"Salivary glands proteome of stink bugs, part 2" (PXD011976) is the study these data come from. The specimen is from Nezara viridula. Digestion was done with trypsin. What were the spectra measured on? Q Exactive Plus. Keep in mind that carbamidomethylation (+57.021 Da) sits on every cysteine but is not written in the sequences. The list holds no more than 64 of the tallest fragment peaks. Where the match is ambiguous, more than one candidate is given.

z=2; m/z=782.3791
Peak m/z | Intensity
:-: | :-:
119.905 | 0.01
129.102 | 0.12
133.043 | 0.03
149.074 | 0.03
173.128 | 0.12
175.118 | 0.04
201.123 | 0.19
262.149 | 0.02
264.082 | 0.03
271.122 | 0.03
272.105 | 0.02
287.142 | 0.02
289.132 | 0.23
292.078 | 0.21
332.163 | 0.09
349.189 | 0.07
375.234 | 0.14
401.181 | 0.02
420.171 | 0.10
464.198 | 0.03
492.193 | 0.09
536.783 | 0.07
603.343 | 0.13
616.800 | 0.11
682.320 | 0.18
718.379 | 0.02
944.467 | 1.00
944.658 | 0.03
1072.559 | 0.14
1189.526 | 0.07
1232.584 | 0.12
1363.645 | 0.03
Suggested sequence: SLMCKPEDIDISR
Confidence: confident, 99%
Other contenders: n/a
Molecular formula: C64H110N18O23S2; Calculated monoisotopic mass: 1562.7433 Da; Precursor error: +0.2 ppm; Explained intensity: 90%; Observed mass: 1562.744 Da; Order not shown by the fragments: S1-L2, P6-E7, I9-D10
Peak identities: 175.118 y1, 262.149 y2, 375.234 y3, 603.343 y5, 718.379 y6, 944.467 y8, 1072.559 y9, 536.783 y9++, 1232.584 y10, 616.800 y10++, 1363.645 y11, 682.320 y11++, 201.123 b2, 332.163 b3, 492.193 b4, 1189.526 b10, 173.128 a2, 464.198 a4, 264.082 internal-MC-CO, 289.132 internal-CK, 292.078 internal-MC, 420.171 internal-MCK, 133.043 immonium C(cam)